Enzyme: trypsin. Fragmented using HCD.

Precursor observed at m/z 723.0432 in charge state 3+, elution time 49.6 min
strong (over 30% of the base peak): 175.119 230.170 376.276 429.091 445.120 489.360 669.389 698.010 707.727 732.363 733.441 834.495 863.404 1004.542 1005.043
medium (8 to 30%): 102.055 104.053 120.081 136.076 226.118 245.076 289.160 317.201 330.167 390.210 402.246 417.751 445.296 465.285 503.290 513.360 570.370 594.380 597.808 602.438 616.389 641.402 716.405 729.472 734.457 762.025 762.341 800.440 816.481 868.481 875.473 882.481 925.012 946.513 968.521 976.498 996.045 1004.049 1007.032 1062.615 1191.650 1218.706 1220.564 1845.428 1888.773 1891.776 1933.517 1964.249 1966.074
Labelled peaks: 102.055 -> immonium E | 104.053 -> immonium M | 136.076 -> immonium Y | 175.119 -> y1 | 230.170 -> tag ion | 289.160 -> y3 | 330.167 -> int TLD | 390.210 -> y4 | 503.290 -> y5 | 513.360 -> b3 | 732.363 -> y7 | 733.441 -> b5 | 816.481 -> b6-H2O | 834.495 -> b6 | 863.404 -> y8 | 976.498 -> y9 | 1062.615 -> b8 | 1191.650 -> b9 | 1220.564 -> y11
Peptide call: (tmt)-LAVGYTLDELMNDITGGR (90%)
Elemental formula: C91[13C]4H156N23[15N]O31S; Calculated mass: 2166.1194 Da; Precursor error: -5.3 ppm; Intensity explained: 33%; Cleavages seen: 12 of 17; Measured neutral mass: 2166.108 Da; Residues whose order the peaks leave open: L1-V3, G4-Y5, N12-D13